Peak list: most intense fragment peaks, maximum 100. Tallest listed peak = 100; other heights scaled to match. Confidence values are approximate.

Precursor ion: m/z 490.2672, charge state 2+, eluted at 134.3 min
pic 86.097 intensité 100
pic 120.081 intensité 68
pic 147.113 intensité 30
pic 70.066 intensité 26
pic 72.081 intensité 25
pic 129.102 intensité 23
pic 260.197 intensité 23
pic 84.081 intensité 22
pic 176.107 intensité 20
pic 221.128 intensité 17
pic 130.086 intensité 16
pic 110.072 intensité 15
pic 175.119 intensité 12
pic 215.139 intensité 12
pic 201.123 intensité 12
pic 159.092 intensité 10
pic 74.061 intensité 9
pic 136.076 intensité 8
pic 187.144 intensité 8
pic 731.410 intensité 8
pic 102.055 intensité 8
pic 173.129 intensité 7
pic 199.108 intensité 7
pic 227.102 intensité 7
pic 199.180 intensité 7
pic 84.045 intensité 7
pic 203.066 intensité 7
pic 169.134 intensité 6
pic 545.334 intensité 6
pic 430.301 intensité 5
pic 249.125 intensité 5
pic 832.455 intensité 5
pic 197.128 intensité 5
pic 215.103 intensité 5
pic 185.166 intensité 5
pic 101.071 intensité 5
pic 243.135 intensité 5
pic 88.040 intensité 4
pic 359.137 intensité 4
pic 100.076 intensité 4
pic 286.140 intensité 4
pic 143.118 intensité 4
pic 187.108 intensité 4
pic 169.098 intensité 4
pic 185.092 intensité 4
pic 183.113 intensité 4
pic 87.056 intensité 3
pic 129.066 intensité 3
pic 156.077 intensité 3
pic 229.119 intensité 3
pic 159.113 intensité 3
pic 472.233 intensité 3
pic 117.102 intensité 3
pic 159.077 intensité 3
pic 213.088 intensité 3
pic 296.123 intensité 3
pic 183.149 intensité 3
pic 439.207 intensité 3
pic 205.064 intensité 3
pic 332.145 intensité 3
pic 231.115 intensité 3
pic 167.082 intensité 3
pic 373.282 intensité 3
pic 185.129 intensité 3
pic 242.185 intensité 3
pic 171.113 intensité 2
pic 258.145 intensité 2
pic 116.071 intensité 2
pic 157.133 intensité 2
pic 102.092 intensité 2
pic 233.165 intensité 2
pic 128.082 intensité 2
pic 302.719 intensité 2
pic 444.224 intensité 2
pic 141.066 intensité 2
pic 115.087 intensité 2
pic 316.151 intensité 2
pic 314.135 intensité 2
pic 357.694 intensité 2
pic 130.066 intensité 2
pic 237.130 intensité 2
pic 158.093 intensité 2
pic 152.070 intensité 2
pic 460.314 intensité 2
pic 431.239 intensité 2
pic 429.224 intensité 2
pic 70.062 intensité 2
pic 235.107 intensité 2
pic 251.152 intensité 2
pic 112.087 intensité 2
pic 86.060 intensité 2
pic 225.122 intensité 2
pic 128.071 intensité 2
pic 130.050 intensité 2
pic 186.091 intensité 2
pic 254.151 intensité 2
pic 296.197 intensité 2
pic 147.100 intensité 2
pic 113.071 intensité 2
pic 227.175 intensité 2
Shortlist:
1. FTWDGLLK, probability 99%
Modified residues: none | Formula: C48H70N10O12 | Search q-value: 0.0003 | Protein match: Endoribonuclease endu-1 (endu-1, Q21109) | Residues: 224-231 | Measured neutral mass: 978.520 Da | Order not shown by the fragments: none
Fragment matches: imm. T at 74.061, imm. K-NH3 at 84.081, imm. L/I at 86.097, imm. D at 88.040, imm. F at 120.081, y1-H2O at 129.102, y1-NH3 at 130.086, int(GL-CO) at 143.118, y1 at 147.113, imm. W at 159.092, int(GL) at 171.113, int(LL-CO) at 199.180, a2 at 221.128, int(LL) at 227.175, b2-H2O at 231.115, y2-H2O at 242.185, b2 at 249.125, y2 at 260.197, int(DGL) at 286.140, y6-NH3++ at 357.694, int(WDG) at 359.137, y3 at 373.282, y4 at 430.301, y5 at 545.334, y6 at 731.410, y7 at 832.455

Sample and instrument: The study covers Caenorhabditis elegans and Homo sapiens. Proteolysis was carried out with trypsin. How were the spectra acquired? On Q Exactive HF, using HCD.